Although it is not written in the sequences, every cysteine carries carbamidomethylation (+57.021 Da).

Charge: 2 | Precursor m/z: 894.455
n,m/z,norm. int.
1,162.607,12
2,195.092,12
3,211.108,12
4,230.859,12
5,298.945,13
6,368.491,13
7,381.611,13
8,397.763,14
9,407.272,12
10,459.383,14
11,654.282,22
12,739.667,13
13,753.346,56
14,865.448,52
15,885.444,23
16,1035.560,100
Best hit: ISNDSHVGLGYTQQLR
Estimated confidence: 0.60
Peak annotations: [(1035.560, "y9+"), (753.346, "b7+"), (865.448, "y7+"), (885.444, "p-H2O++"), (654.282, "b6+")]

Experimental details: Source organism: Trichoplax sp. H2. Proteins were digested with trypsin. The mass spectrometer used was Q Exactive, with HCD as the fragmentation method.